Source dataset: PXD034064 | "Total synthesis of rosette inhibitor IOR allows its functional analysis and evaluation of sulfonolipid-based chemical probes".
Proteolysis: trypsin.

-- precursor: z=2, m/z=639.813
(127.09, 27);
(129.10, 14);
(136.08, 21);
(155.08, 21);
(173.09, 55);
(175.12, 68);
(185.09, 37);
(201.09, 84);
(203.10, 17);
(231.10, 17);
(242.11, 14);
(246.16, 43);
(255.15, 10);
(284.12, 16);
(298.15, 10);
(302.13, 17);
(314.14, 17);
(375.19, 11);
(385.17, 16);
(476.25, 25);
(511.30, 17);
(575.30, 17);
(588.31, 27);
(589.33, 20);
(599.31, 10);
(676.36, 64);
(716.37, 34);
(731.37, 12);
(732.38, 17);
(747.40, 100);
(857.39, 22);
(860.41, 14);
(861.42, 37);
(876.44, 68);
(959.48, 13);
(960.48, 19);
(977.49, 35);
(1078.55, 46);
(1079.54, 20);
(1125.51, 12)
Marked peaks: a2 at 173.09; y1 at 175.12; internal-TT-H2O at 185.09; b2 at 201.09; internal-TT at 203.10; internal-ET at 231.10; y2 at 246.16; b3-H2O at 284.12; b3 at 302.13; y3 at 375.19; b4-H2O at 385.17; y4 at 476.25; y5 at 589.33; y6 at 676.36; y7 at 747.40; y8 at 876.44; y9-H2O at 959.48; y9 at 977.49; y10 at 1078.55
Leading candidate: AETTEASITEAR (99%)
Monoisotopic mass: 1277.6099 Da; Intensity explained: 66%; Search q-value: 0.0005; Protein: Dynein heavy chain 6 (PTSG_11867, F2U1T2); Location: 3303-3314; Protein's organism: Salpingoeca rosetta; Observed mass: 1277.611 Da; Stretches of unproven order: A1-E2